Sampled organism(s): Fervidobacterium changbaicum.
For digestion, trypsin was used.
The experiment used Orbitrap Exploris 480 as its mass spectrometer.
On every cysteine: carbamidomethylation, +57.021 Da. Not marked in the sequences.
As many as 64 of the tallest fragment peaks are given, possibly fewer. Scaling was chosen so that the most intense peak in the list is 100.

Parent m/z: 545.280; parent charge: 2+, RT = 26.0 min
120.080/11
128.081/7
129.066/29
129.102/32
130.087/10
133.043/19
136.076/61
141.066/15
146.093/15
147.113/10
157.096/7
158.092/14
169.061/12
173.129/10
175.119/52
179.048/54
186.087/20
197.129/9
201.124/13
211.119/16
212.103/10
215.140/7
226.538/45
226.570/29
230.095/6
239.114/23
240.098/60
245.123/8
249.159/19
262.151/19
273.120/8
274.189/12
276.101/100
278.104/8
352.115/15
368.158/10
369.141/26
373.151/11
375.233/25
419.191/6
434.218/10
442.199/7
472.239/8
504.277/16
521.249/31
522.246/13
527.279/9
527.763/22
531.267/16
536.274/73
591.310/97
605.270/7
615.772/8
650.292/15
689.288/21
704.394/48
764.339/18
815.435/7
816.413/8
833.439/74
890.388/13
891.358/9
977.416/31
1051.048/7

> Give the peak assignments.
591.310 -> y5, 833.439 -> y7, 536.274 -> precursor-H2O++, 240.098 -> b2-NH3, 175.119 -> y1, 704.394 -> y6, 369.141 -> b3-NH3, 375.233 -> y3, 239.114 -> b2-H2O, 262.151 -> y2, 504.277 -> y4, 158.092 -> y1-NH3, 368.158 -> b3-H2O, 245.123 -> y2-NH3, 816.413 -> y7-NH3, 815.435 -> y7-H2O

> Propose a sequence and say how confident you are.
QQEISEISR
Confidence: 0.99
Also possible: none

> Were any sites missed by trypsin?
Zero missed sites.

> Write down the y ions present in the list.
y1, y2, y3, y4, y5, y6 and y7.

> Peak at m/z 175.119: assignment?
At m/z 175.119: y1, corresponding to the last residue (R), charge 1+.